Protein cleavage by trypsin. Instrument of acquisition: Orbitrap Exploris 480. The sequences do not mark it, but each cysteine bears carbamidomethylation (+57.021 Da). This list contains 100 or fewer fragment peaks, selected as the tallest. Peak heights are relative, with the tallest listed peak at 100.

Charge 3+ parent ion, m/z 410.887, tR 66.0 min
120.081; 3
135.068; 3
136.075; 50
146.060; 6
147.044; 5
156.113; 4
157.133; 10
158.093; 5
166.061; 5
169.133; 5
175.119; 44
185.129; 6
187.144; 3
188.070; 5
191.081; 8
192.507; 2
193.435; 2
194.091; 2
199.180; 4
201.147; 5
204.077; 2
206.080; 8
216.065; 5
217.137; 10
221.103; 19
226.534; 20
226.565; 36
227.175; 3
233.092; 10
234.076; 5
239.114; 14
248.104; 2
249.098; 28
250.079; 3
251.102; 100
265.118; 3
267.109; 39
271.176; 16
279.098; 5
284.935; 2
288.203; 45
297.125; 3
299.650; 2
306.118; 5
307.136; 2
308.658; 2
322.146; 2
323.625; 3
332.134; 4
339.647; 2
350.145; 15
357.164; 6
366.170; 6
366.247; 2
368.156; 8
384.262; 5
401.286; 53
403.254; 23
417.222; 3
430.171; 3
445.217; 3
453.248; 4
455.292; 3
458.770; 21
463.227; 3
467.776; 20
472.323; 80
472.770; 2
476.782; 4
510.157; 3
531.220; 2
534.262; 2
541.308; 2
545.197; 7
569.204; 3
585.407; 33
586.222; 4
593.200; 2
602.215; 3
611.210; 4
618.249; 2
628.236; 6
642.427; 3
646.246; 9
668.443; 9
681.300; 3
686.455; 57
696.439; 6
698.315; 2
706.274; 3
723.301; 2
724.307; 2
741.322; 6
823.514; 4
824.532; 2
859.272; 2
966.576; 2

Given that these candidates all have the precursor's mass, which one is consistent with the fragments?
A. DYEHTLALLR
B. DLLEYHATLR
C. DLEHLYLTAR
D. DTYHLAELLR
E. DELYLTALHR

Option: A; peptide: DYEHTLALLR. The counts of b and y ions that match are 13 for A, 2 for B, 1 for C, 4 for D and 1 for E.

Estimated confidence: very strong, 99%
Annotation:
175.12 y1
288.20 y2
401.29 y3
201.15 y3^2
472.32 y4
585.41 y5
686.46 y6
823.51 y7
476.78 y8^2
279.10 b2
545.20 b4
646.25 b5
323.63 b5^2
158.09 y1-NH3
271.18 y2-NH3
384.26 y3-NH3
455.29 y4-NH3
668.44 y6-H2O
403.25 y7-H2O^2
467.78 y8-H2O^2
628.24 b5-H2O
741.32 b6-H2O
463.23 b8-H2O^2
251.10 a2
618.25 a5
157.13 int(LA-CO)
185.13 int(LA)
199.18 int(LL-CO)
221.10 int(HT-H2O)
227.18 int(LL)
239.11 int(HT)
249.10 int(EH-H2O)
267.11 int(EH)
350.15 int(EHT-H2O)
368.16 int(EHT)
430.17 int(YEH)
531.22 int(YEHT)
136.08 imm. Y